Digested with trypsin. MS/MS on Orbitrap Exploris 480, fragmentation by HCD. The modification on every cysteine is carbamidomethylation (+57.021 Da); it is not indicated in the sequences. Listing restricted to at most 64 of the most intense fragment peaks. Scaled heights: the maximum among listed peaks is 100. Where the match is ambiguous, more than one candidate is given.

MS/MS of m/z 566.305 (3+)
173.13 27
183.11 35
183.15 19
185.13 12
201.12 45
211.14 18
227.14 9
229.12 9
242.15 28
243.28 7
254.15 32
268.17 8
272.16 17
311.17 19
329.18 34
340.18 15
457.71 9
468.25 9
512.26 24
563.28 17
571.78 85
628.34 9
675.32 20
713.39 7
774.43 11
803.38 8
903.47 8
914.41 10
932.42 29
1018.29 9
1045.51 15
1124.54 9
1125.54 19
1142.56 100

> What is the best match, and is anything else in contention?
1) ISALGLPLEQYGGNHK (high)

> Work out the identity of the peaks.
512.26 y5, 675.32 y6, 803.38 y7, 932.42 y8, 1045.51 y9, 1142.56 y10, 571.78 y10^2+, 628.34 y11^2+, 201.12 b2, 272.16 b3, 914.41 y8-H2O, 457.71 y8-H2O^2+, 1124.54 y10-H2O, 1125.54 y10-NH3, 563.28 y10-NH3^2+, 183.11 b2-H2O, 254.15 b3-H2O, 173.13 a2, 183.15 LP-CO internal, 185.13 AL internal, 211.14 LP internal, 242.15 ALG internal, 268.17 GLP internal, 329.18 SALG internal